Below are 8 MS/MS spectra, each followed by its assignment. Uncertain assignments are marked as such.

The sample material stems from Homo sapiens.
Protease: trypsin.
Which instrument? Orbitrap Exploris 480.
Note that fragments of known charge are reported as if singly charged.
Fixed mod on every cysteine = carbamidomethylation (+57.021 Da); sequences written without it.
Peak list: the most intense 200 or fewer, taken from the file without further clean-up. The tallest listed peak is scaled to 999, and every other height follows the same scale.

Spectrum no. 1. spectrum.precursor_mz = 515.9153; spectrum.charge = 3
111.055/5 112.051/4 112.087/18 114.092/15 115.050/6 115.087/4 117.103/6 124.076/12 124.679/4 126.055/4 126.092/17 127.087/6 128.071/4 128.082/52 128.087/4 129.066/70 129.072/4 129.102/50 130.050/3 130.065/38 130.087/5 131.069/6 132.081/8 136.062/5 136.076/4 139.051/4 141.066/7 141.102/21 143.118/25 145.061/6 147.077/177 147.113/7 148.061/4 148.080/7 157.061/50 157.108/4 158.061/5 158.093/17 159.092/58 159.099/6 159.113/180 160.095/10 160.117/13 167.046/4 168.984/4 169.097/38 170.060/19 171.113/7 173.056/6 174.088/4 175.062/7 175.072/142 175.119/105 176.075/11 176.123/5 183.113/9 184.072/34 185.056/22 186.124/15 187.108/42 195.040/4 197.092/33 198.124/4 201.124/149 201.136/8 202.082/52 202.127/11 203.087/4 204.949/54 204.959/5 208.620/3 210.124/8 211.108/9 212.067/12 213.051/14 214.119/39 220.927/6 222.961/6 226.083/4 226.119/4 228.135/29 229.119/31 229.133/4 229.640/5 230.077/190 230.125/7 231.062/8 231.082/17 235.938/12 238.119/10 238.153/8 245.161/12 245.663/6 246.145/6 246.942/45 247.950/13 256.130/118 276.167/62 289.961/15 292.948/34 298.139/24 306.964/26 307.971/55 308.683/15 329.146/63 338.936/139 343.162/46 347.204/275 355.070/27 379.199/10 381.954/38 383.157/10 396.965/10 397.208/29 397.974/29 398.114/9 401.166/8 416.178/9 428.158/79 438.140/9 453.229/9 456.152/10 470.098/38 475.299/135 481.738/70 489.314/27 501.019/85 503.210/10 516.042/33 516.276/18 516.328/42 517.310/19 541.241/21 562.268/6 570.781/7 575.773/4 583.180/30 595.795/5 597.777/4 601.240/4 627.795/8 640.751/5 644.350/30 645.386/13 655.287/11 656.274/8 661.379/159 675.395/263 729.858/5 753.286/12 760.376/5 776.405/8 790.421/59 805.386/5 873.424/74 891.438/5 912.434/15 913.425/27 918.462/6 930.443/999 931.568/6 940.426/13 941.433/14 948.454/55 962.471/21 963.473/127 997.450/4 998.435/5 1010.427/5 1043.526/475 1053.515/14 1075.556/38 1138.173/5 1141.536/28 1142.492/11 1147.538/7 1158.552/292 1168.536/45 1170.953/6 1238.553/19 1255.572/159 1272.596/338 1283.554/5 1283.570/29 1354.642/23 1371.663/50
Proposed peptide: SSVNDIGD(-18.01)DWKATR (50%) or SSVNDIGDD(-18.01)WKATR (40%)
Localization is not certain.
Source protein: Avidin (AVD, P02701)
Ions assigned, taking the likeliest candidate: 112.087 immonium R-NH3 | 143.118 internal-IG-CO | 147.077 a2 | 148.080 a2+i | 157.061 b2-H2O | 157.108 y1-H2O | 158.093 y1-NH3 | 159.092 immonium W | 159.113 internal-SV-CO | 160.095 immonium W+i | 160.117 internal-SV-CO+i | 169.097 internal-SV-H2O | 171.113 internal-IG | 175.072 b2 | 175.119 y1 | 176.075 b2+i | 176.123 y1+i | 185.056 internal-D(-18.01)D-CO | 186.124 internal-VN-CO | 187.108 internal-SV | 201.124 internal-DI-CO | 202.082 internal-ND-CO | 202.127 internal-DI-CO+i | 203.087 internal-ND-CO+i | 213.051 internal-D(-18.01)D | 214.119 internal-VN | 229.119 internal-DI | 229.640 y4-NH3^2 | 230.077 internal-ND | 231.082 internal-ND+i | 238.153 y4^2 | 246.145 a3 | 256.130 b3-H2O | 276.167 y2 | 329.146 internal-VND | 343.162 internal-NDI | 347.204 y3 | 383.157 internal-DIGD(-18.01) | 416.178 internal-SVND | 456.152 internal-GD(-18.01)DW | 475.299 y4 | 503.210 b5 | 570.781 y10-H2O^2 | 627.795 y11-H2O^2 | 644.350 y5-NH3 | 661.379 y5 | 729.858 y13^2 | 776.405 y6 | 873.424 y7 | 912.434 y8-H2O | 913.425 y8-NH3 | 930.443 y8 | 1043.526 y9 | 1141.536 y10-NH3 | 1158.552 y10 | 1255.572 y11-NH3 | 1272.596 y11 | 1354.642 y12-NH3 | 1371.663 y12

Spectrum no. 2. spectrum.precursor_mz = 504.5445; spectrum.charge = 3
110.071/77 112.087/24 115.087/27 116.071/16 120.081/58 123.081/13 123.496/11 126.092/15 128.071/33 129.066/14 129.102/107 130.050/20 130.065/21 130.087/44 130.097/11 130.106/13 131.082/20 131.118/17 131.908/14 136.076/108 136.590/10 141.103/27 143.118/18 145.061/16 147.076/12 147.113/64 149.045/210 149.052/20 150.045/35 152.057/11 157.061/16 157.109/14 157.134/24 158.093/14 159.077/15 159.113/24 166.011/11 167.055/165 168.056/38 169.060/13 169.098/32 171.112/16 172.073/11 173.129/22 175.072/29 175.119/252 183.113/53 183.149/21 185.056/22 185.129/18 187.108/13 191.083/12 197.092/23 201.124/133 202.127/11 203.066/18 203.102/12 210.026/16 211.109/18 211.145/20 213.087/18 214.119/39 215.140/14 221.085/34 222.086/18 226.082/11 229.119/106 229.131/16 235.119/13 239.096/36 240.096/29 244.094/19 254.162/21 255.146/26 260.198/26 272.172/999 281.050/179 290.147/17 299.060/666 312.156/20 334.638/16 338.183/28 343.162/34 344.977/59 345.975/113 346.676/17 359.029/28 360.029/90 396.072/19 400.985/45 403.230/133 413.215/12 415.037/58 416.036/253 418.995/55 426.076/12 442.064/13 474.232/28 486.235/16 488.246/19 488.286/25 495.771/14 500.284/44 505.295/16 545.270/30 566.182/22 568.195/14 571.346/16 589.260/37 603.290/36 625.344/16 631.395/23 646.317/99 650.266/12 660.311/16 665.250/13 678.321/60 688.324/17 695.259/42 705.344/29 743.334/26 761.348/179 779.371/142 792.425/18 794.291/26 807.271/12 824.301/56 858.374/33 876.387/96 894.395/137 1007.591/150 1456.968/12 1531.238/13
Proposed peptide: VNEISVEVDSDPR + an iron(III) ion in place of three protons (+52.911 Da) (site open) (90%)
Source protein: Multifunctional protein CAD (CAD, P27708)
Ions assigned: 112.087 immonium R-NH3 | 136.590 y2^2 | 157.109 y1-H2O | 158.093 y1-NH3 | 175.119 y1 | 197.092 b2-NH3 | 214.119 b2 | 254.162 y2-H2O | 255.146 y2-NH3 | 272.172 y2 | 396.072 b3 | 474.232 y4 | 589.260 y5 | 688.324 y6 | 695.259 b6 | 807.271 b7-NH3 | 824.301 b7

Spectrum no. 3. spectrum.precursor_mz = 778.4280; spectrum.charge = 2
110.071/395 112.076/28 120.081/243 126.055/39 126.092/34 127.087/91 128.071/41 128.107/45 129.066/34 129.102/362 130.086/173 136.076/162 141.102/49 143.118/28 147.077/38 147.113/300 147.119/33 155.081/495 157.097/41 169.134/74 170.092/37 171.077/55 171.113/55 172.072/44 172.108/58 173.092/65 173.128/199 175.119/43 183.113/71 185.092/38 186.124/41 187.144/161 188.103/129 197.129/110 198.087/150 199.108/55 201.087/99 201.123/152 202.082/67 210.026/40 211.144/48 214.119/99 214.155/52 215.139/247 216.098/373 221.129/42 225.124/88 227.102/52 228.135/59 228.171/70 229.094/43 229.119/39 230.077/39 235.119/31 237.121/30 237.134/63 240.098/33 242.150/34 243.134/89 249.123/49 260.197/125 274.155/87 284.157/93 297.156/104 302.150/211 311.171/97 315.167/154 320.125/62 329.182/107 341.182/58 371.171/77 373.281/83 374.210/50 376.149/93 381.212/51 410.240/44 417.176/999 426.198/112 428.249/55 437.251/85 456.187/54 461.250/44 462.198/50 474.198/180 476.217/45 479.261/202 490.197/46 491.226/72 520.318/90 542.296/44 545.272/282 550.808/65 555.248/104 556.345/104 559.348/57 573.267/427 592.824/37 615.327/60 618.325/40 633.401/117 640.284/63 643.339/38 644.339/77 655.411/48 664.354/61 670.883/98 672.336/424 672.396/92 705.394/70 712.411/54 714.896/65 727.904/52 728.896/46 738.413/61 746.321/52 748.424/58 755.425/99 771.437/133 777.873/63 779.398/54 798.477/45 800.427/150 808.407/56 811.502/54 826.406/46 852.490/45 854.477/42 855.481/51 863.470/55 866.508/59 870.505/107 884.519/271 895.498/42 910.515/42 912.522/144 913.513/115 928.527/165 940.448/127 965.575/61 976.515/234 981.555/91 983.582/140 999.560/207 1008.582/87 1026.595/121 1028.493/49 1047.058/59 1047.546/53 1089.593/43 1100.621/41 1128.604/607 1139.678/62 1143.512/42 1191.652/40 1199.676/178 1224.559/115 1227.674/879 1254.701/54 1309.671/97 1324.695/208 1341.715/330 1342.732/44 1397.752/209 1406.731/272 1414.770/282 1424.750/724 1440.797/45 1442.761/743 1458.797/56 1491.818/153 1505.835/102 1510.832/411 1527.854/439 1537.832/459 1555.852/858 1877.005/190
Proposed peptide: KAEVNTIPGFD(-18.01)GVVK (30%)
Ions assigned: 120.081 immonium F | 129.102 y1-H2O | 130.086 y1-NH3 | 147.113 y1 | 183.113 b2-NH3 | 228.171 y2-H2O | 311.171 b3-H2O | 329.182 b3 | 410.240 b4-H2O | 428.249 b4 | 542.296 b5 | 643.339 b6 | 738.413 b7-H2O | 800.427 y8 | 895.498 y9-H2O | 913.513 y9 | 1128.604 y11 | 1227.674 y12 | 1555.852 parent

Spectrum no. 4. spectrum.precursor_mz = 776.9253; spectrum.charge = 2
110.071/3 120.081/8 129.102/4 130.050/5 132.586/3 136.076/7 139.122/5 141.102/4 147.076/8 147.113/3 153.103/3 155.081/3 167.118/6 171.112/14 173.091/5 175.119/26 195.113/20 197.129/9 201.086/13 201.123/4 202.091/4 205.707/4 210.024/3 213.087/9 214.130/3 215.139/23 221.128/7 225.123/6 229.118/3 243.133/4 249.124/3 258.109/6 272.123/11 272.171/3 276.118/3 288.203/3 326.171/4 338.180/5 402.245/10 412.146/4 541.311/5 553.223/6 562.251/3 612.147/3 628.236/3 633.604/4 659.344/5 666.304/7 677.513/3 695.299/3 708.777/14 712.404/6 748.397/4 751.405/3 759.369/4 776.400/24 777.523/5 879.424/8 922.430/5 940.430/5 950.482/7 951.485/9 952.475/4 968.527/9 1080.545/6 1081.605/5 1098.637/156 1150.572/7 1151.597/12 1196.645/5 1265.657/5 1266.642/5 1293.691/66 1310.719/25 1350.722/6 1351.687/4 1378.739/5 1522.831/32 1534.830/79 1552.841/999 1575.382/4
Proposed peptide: (+42.01)-SLPDLGLRQENIR (40%)
Ions assigned: 130.050 b1 | 175.119 y1 | 215.139 a2 | 225.123 b2-H2O | 243.133 b2 | 288.203 y2 | 326.171 internal-LPD | 402.245 y3 | 541.311 y9-NH3^2 | 659.344 y5 | 712.404 y12^2 | 968.527 y8-NH3 | 1081.605 y9-NH3 | 1098.637 y9 | 1151.597 b10 | 1196.645 y10-NH3 | 1265.657 b11 | 1293.691 y11-NH3 | 1310.719 y11 | 1378.739 b12 | 1552.841 parent

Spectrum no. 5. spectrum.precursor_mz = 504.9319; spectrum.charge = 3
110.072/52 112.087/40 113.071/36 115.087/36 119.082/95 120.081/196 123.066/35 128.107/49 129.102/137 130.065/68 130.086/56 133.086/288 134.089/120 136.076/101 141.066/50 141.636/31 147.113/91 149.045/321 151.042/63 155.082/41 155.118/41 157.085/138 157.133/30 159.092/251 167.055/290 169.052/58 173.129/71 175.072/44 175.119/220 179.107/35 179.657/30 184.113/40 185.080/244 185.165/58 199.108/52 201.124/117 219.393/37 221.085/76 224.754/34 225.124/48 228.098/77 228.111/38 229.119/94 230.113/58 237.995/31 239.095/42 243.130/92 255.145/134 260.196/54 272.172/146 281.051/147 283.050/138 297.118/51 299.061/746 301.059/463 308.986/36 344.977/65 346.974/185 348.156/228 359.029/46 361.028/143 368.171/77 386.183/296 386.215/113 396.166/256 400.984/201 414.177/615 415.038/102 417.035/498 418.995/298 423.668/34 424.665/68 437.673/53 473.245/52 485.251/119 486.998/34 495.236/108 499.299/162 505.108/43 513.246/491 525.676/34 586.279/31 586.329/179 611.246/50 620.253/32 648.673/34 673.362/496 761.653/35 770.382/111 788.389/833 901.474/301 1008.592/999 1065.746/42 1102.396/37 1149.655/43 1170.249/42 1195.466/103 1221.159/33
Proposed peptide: (+26.02)-GGSWVVIDSSINPR (90%)
Modified residues: an acetaldehyde adduct on the N-terminus
Precursor mass error: +0.4 ppm
Source protein: Acetyl-CoA carboxylase 1 (ACACA, Q13085)
Stretches of unproven order: G1-G2
Ions assigned: 112.087 immonium R-NH3 | 113.071 a2 | 141.066 b2 | 159.092 immonium W | 175.119 y1 | 228.098 b3 | 255.145 y2-NH3 | 272.172 y2 | 386.183 y7-NH3^2 | 386.215 y3 | 396.166 b4-H2O | 414.177 b4 | 485.251 a5 | 495.236 b5-H2O | 499.299 y4 | 513.246 b5 | 586.329 y5 | 673.362 y6 | 770.382 y7-H2O | 788.389 y7 | 901.474 y8

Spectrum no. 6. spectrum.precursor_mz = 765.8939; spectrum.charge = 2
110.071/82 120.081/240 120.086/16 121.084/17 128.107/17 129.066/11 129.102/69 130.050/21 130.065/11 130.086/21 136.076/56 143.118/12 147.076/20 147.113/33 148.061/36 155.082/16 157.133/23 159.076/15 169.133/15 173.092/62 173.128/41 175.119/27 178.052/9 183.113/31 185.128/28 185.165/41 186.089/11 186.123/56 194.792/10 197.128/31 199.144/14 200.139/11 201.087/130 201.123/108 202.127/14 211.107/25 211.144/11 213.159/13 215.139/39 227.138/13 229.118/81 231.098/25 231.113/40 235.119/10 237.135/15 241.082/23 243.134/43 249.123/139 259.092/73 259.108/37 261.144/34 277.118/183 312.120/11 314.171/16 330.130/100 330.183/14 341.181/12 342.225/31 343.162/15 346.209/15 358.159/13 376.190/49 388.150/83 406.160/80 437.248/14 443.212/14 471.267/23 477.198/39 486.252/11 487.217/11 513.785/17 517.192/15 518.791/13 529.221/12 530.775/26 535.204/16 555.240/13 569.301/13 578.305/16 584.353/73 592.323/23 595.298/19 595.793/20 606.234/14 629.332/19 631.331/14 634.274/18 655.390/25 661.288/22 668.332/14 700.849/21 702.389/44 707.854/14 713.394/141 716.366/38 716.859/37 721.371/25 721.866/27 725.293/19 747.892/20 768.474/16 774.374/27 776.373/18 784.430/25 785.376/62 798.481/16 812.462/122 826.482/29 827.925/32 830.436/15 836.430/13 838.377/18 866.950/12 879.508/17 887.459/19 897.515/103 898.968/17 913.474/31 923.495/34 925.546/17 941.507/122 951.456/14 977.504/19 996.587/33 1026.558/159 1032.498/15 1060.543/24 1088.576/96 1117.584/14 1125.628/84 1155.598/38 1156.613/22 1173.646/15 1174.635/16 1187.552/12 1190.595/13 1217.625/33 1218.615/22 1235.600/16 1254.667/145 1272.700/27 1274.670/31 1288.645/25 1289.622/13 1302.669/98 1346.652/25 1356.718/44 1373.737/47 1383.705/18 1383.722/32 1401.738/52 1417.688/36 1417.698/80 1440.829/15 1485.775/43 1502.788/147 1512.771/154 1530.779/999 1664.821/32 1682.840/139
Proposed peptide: unidentified

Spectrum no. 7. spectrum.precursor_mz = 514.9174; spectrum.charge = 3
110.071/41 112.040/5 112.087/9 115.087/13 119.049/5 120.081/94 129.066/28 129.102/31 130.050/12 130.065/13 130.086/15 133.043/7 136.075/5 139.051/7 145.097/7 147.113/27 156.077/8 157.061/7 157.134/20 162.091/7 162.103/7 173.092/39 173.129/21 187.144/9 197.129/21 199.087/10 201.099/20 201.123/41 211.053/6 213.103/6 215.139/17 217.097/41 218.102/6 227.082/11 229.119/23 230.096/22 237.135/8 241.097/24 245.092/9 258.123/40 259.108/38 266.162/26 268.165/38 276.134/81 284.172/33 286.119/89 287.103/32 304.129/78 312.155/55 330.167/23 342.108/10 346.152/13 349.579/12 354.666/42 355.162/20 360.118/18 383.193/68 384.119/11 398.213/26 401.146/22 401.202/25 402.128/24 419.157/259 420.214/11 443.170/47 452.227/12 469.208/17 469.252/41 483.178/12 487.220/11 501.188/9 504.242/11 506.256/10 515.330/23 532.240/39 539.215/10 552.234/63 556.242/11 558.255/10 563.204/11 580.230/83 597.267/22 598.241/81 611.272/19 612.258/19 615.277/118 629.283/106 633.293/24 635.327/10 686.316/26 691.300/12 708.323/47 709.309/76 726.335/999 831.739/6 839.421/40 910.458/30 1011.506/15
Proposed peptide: (+42.01)-NFDLTAIPCANHK (85%)
Modified residues: acetylation on the N-terminus
Precursor mass error: +0.5 ppm
Source protein: Acetyl-CoA carboxylase 1 (ACACA, Q13085)
Stretches of unproven order: none
Ions assigned: 110.071 immonium H | 120.081 immonium F | 129.066 a1 | 129.102 y1-H2O | 130.086 y1-NH3 | 133.043 immonium C(cam) | 145.097 internal-TA-CO | 147.113 y1 | 157.061 b1 | 173.092 internal-TA | 187.144 internal-LT-CO | 197.129 internal-LT-H2O | 201.123 internal-DL-CO | 215.139 internal-LT | 229.119 internal-DL | 266.162 y2-H2O | 276.134 a2 | 284.172 y2 | 286.119 b2-H2O | 287.103 b2-NH3 | 304.129 b2 | 312.155 internal-DLT-H2O | 330.167 internal-DLT | 355.162 y6-NH3^2 | 398.213 y3 | 401.146 b3-H2O | 401.202 internal-DLTA | 402.128 b3-NH3 | 419.157 b3 | 420.214 y7^2 | 443.170 internal-PCAN | 452.227 y4-NH3 | 469.252 y4 | 483.178 internal-CANH | 506.256 y9^2 | 532.240 b4 | 580.230 internal-PCANH | 612.258 y5-NH3 | 615.277 b5-H2O | 629.283 y5 | 633.293 b5 | 686.316 b6-H2O | 709.309 y6-NH3 | 726.335 y6 | 839.421 y7 | 910.458 y8 | 1011.506 y9

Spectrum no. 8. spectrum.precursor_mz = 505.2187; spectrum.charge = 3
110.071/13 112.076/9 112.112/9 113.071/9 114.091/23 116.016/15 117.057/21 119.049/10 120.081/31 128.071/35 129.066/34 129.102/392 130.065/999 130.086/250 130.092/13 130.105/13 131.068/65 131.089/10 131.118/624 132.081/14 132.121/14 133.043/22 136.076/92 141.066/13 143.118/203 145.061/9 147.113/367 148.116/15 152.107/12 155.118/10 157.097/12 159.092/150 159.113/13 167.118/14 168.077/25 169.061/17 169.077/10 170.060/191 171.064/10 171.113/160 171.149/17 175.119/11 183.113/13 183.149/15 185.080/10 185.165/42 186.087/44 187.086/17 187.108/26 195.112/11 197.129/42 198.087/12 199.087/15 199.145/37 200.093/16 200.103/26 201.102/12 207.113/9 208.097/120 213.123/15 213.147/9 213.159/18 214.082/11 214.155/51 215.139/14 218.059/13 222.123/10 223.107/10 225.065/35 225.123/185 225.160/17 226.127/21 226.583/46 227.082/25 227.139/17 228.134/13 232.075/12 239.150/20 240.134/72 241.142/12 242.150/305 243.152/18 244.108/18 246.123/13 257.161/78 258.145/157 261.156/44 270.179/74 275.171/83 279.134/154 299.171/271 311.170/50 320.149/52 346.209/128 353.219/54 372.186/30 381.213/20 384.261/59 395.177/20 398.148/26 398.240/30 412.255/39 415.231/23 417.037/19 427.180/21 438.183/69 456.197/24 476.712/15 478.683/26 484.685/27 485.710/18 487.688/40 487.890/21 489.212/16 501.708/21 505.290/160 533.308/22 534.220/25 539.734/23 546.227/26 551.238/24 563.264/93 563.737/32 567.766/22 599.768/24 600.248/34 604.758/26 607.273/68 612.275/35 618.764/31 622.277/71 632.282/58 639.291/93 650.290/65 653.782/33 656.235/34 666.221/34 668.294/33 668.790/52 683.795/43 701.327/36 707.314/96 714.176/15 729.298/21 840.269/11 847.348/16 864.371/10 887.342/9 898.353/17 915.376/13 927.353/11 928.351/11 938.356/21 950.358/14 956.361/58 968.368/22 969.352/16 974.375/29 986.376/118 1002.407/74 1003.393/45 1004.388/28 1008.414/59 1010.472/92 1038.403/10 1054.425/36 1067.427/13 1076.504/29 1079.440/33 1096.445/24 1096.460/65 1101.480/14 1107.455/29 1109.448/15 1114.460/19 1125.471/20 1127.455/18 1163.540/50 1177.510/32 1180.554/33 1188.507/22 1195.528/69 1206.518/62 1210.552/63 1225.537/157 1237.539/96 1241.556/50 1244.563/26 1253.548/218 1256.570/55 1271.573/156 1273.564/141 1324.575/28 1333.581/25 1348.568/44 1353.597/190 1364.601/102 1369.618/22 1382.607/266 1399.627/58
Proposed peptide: M(+15.99)EGDLKAPEVDIK and an iron(III) ion in place of three protons (+52.911 Da), position not fixed by the fragments (35%)
Ions assigned: 130.086 y1-NH3 | 147.113 y1 | 148.116 y1+i | 456.197 y12^3 | 476.712 y8^2 | 656.235 y5 | 683.795 y12^2 | 1237.539 y11 | 1348.568 y12-H2O